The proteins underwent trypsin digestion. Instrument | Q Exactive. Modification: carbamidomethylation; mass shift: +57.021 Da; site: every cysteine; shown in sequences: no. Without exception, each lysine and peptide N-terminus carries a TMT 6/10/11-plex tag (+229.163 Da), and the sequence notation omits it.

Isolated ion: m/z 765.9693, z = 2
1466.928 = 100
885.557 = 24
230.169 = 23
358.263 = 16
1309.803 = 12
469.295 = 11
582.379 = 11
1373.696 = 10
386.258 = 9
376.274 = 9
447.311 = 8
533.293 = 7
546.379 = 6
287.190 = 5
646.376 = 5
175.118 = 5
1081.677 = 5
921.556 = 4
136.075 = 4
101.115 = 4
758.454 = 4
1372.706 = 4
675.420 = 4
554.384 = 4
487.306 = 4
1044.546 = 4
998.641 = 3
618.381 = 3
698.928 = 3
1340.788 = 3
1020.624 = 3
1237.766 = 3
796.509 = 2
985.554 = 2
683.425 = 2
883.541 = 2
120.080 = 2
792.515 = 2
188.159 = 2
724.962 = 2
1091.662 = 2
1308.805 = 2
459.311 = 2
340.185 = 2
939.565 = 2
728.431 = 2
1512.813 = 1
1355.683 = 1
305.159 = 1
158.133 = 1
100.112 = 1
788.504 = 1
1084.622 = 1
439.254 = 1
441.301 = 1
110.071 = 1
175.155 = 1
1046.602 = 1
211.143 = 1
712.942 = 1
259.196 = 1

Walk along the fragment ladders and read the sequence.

The neutral mass is 1529.924 Da for the 2+ precursor at m/z 765.9693.

Take water plus a proton (19.018) as the start and read the y series from the C-terminus:
y1 376.274: +357.256 = K(+229.16)
y2 447.311: +71.037 = A
y3 546.379: +99.068 = V
y4 675.420: +129.041 = E
y5 788.504: +113.084 = L/I
y6 885.557: +97.053 = P
y7 998.641: +113.084 = L/I
Delta mass, final y ion to intact peptide (MH+): 532.29 = a gap, perhaps M(+15.99) + R, after taking off the terminal +229.16

b-ion ladder, read starting at the N-terminus, from a single proton (1.007):
b1 287.190: +286.183 = G with the terminal +229.16
b2 386.258: +99.068 = V
b3 533.293: +147.035 = M(+15.99)
b4 646.376: +113.083 = L/I
b 985.554: +339.178 = an unread stretch
b 1084.622: +99.068 = V
Going from the last b ion to the whole peptide (MH+ minus water): 428.30 = a gap, perhaps A + K(+229.16)

Match = GVM[Oxidation]LPLEVAK, mass (calc.) = 1529.926 Da. These steps cannot tell L from I.

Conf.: 99%
Assignments: {"376.27": "y1", "447.31": "y2", "546.38": "y3", "675.42": "y4", "788.50": "y5", "885.56": "y6", "998.64": "y7", "287.19": "b1", "386.26": "b2", "533.29": "b3", "646.38": "b4", "985.55": "b7", "1084.62": "b8", "1081.68": "y8-CH4SO", "469.30": "b3-CH4SO", "582.38": "b4-CH4SO", "792.52": "b6-CH4SO", "921.56": "b7-CH4SO", "1020.62": "b8-CH4SO", "1091.66": "b9-CH4SO", "259.20": "a1", "358.26": "a2", "618.38": "a4", "340.19": "internal-PLE", "439.25": "internal-PLEV", "230.17": "cleaved tag"}